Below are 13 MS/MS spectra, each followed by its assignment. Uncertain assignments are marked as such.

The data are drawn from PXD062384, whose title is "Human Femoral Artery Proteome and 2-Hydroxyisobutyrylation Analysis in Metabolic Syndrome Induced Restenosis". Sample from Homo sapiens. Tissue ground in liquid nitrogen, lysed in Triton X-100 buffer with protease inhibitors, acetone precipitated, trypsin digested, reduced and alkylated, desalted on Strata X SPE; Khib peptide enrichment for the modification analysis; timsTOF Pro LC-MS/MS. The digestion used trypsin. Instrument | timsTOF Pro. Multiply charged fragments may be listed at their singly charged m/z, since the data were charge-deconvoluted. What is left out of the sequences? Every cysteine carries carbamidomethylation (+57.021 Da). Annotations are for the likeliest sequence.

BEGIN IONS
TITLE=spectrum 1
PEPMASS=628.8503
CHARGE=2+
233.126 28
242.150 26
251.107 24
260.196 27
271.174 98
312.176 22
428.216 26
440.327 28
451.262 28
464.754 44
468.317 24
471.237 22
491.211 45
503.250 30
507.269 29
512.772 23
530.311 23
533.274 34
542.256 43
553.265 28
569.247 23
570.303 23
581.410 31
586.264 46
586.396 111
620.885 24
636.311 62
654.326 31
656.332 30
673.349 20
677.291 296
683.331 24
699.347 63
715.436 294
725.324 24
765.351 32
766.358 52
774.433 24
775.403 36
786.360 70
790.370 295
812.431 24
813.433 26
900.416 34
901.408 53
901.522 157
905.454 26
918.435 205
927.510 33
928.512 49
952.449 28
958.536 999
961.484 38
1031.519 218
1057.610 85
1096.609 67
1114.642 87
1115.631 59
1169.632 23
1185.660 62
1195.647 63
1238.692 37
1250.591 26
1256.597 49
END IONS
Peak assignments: {"y2": 260.196, "y7++": 451.262, "y5": 586.396, "y6": 715.436, "y7": 901.522, "y8": 958.536, "y9": 1057.610, "y10-H2O": 1096.609, "y10": 1114.642, "y11": 1185.660}
Interpretation: AAGVGWENVLLK 0.99

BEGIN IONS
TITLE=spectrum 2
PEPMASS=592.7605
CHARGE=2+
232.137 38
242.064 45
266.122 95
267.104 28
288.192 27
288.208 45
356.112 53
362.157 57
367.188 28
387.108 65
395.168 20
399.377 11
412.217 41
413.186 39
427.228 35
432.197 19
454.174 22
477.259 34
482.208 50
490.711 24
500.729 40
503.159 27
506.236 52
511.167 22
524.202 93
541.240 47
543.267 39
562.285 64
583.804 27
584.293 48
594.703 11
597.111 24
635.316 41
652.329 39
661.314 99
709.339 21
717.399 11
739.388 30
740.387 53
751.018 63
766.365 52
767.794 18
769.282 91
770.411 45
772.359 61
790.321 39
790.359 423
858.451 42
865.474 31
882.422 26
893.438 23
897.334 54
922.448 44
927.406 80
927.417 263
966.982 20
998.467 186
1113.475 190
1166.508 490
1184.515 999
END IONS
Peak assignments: {"y2": 288.208, "b4": 395.168, "EEDE internal": 503.159, "b5": 524.202, "y5": 661.314, "y6-H2O": 772.359, "y6": 790.359, "b8": 897.334, "y7": 927.417, "y8": 998.467, "y9": 1113.475, "p": 1184.515}
Interpretation: ADAHEEDELR 0.99

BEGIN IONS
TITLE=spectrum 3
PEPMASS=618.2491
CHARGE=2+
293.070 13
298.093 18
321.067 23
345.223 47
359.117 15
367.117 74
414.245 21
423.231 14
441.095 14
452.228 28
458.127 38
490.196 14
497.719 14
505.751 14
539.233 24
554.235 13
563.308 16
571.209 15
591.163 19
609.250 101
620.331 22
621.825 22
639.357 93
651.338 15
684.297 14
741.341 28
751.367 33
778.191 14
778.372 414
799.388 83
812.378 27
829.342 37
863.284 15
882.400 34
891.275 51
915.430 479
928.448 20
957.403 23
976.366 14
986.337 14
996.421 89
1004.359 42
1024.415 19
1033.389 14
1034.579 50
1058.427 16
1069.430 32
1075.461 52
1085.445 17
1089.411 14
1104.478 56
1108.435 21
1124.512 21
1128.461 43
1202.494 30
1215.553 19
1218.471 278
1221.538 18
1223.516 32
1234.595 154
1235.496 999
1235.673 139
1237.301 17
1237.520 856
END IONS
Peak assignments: {"a2": 293.070, "b2": 321.067, "y3": 345.223, "b3": 458.127, "HCCL internal": 571.209, "p-H2O++": 609.250, "b5": 778.191, "y6": 778.372, "a6": 863.284, "b6": 891.275, "y7": 915.430, "a7": 976.366, "b7": 1004.359, "y8-NH3": 1058.427, "y8": 1075.461, "p": 1235.496}
Interpretation: CCHCCLLGR 0.99

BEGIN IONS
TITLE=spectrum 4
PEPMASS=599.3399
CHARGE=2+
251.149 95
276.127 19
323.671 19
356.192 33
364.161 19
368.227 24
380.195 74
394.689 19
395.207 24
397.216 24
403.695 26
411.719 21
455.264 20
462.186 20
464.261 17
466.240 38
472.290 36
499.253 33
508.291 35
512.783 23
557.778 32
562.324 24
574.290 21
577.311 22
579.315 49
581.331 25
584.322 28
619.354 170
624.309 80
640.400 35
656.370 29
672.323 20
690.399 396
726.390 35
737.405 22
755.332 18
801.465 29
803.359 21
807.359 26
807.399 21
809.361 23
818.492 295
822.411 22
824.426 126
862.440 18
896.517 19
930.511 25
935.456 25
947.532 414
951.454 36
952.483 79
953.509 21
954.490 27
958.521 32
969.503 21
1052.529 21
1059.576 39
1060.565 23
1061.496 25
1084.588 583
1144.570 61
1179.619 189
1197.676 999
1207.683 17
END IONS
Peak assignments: {"b2": 251.149, "y3-NH3": 368.227, "b3": 380.195, "HEK internal": 395.207, "y4-NH3": 455.264, "HEKA internal": 466.240, "y4": 472.290, "b4": 508.291, "b5": 579.315, "y5": 619.354, "y6": 690.399, "b6": 726.390, "y7-NH3": 801.465, "y7": 818.492, "y8-NH3": 930.511, "y8": 947.532, "y9": 1084.588, "p": 1197.676}
Interpretation: IHEKAFSPLR 0.99

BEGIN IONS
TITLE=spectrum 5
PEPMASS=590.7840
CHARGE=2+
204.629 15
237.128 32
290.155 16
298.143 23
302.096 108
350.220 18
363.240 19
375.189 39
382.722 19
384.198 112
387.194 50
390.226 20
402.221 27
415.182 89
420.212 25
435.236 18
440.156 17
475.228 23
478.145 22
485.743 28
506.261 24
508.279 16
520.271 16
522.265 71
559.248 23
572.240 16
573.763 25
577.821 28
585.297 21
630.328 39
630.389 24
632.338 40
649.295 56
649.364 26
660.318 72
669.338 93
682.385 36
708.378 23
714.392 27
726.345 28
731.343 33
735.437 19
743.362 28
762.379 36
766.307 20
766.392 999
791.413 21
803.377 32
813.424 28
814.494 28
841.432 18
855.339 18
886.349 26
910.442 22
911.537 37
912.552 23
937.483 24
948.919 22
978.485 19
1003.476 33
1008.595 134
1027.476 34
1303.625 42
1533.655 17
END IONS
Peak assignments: {"b3": 302.096, "y7-NH3++": 375.189, "b4": 415.182, "y4": 508.279, "y7": 766.392}
Interpretation: DADIGSNGYIR 0.70

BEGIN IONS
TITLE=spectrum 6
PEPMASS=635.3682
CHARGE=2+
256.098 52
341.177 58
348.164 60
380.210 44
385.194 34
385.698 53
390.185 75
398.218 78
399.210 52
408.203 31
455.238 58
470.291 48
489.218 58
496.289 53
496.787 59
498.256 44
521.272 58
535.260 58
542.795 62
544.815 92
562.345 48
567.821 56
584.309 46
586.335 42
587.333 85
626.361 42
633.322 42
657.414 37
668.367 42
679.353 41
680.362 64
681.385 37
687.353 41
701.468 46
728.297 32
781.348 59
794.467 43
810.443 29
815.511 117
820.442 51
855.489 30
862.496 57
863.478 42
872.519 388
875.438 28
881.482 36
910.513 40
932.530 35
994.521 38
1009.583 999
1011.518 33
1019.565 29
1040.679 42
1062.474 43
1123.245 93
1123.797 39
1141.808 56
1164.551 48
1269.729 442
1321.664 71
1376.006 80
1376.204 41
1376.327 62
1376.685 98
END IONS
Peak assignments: {"b3-H2O": 380.210, "b3": 398.218, "HGNV internal": 408.203, "b4": 455.238, "y10-H2O++": 496.289, "y10-NH3++": 496.787, "p-H2O++": 626.361, "y7": 701.468, "y8": 815.511, "y9-NH3": 855.489, "y9": 872.519, "y10": 1009.583, "p": 1269.729}
Interpretation: FLHGNVTLGALK 0.90

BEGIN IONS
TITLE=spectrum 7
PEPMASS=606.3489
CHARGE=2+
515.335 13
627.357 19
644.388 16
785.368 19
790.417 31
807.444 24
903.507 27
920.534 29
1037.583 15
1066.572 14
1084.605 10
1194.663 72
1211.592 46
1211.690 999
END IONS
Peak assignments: {"y4": 515.335, "y5-NH3": 627.357, "y5": 644.388, "y6-NH3": 790.417, "y6": 807.444, "y7-NH3": 903.507, "y7": 920.534, "b8": 1037.583, "y8-NH3": 1066.572, "p": 1211.690}
Interpretation: KYLYEIARR 0.90

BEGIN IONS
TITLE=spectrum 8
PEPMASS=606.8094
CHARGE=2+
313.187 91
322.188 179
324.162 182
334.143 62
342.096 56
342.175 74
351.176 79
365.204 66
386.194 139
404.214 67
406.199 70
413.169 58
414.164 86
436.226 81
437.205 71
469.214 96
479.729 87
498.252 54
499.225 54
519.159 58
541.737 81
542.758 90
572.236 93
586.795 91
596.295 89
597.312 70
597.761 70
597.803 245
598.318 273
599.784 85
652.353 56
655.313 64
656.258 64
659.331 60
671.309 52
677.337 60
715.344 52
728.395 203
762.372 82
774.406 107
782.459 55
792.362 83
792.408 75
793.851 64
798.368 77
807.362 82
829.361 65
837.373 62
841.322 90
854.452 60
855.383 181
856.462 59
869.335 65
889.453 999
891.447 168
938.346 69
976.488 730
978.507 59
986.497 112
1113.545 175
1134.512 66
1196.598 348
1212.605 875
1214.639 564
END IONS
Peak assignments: {"y2": 322.188, "b3": 324.162, "y7-H2O++": 436.226, "p-H2O++": 597.803, "b6-H2O": 659.331, "b6": 677.337, "PQQVDF internal": 715.344, "y6": 792.408, "y7": 889.453, "y8": 976.488, "y9": 1113.545, "p": 1212.605}
Interpretation: VHSPQQVDFR 0.99

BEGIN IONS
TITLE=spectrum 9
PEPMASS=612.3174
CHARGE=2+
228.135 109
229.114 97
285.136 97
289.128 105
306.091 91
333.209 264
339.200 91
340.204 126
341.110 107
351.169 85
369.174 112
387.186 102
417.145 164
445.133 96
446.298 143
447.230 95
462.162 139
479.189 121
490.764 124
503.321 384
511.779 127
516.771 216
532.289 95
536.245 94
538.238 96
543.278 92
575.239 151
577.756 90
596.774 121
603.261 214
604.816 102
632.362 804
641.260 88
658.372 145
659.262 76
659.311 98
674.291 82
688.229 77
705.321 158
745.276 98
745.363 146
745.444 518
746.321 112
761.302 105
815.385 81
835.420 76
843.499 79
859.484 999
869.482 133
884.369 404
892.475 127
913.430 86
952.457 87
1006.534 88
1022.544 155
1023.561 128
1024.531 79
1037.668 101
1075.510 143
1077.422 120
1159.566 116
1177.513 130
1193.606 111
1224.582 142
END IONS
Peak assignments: {"y3": 333.209, "EGIS internal": 387.186, "y4": 446.298, "b4-NH3": 462.162, "b4": 479.189, "y5": 503.321, "y9++": 511.779, "b5-NH3": 575.239, "y6": 632.362, "y7": 745.444, "b7-NH3": 761.302, "y8": 859.484, "y9": 1022.544}
Interpretation: SNYNLEGISVK 0.99

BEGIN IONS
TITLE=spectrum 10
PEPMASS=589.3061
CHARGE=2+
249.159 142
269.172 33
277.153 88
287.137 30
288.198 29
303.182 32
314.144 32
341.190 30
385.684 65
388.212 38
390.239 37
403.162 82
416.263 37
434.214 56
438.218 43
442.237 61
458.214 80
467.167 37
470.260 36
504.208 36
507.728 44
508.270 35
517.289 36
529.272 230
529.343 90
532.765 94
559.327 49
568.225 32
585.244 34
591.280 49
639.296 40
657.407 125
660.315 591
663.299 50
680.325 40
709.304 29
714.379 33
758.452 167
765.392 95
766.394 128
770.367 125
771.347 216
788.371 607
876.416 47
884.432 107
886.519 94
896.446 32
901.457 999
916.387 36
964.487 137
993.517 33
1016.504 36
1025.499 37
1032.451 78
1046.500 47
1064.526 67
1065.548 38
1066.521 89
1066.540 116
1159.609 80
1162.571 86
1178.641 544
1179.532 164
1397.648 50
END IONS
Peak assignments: {"a2": 249.159, "b2": 277.153, "y3": 341.190, "y7-H2O++": 385.684, "b3": 390.239, "y4": 442.237, "y5": 529.272, "y9++": 532.765, "y6": 660.315, "y7-H2O": 770.367, "y7-NH3": 771.347, "y7": 788.371, "y8-NH3": 884.432, "y8": 901.457, "y9-H2O": 1046.500, "y9": 1064.526}
Interpretation: LYLQMSTHGK 0.99

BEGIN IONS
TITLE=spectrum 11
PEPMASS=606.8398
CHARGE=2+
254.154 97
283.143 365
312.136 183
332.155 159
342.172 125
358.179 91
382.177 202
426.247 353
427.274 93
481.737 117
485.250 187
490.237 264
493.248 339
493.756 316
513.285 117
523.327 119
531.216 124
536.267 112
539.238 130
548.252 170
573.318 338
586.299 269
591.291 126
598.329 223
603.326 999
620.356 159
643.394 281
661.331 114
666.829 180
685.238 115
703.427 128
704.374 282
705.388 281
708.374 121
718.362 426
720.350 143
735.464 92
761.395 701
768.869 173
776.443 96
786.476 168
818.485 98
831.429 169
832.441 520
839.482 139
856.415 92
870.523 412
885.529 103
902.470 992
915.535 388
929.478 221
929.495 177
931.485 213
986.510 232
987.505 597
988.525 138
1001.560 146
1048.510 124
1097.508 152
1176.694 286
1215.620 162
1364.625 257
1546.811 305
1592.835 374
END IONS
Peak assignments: {"y9-NH3++": 485.250, "y3": 490.237, "y9++": 493.756, "y4": 591.291, "p-NH3++": 598.329, "y5": 704.374, "y6": 761.395, "y7": 832.441, "y8": 929.478, "y9": 986.510}
Interpretation: LLGPAGLTWER 0.99

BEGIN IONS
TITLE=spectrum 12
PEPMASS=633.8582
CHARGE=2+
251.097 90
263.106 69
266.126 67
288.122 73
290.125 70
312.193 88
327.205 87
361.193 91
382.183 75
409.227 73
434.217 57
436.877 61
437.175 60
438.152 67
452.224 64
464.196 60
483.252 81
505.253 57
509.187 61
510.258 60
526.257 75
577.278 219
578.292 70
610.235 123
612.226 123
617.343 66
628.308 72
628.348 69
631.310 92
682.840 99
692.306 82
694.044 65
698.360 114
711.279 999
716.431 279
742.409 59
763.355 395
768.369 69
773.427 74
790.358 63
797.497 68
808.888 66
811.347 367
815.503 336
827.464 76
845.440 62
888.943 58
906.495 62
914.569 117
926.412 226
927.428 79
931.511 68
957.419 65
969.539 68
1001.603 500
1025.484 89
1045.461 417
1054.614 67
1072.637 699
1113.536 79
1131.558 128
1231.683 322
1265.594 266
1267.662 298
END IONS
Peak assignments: {"b3": 266.126, "b5-H2O": 434.217, "b5": 452.224, "y6": 716.431, "y7-H2O": 797.497, "y7": 815.503, "y8": 914.569, "y9": 1001.603, "y10": 1072.637}
Interpretation: GHASVVSLLIDR 0.90

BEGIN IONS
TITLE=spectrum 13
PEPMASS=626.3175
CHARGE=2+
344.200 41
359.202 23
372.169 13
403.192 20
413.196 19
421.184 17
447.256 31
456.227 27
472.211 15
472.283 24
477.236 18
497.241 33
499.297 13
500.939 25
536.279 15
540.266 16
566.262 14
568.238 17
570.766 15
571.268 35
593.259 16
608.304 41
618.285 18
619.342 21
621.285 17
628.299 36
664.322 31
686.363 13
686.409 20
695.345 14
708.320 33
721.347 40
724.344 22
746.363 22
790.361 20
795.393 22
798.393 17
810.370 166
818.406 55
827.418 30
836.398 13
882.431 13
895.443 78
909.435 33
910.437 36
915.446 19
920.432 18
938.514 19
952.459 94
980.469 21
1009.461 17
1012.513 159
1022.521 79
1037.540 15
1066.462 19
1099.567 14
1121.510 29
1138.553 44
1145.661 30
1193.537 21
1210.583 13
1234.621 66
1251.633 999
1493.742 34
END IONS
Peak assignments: {"y4": 456.227, "y5": 571.268, "y7-NH3": 724.344, "y8": 798.393, "y9": 895.443, "b9-H2O": 915.446, "y10": 952.459, "y11-NH3": 1121.510, "y11": 1138.553, "p": 1251.633}
Interpretation: IWGPGGLDHSGR 0.90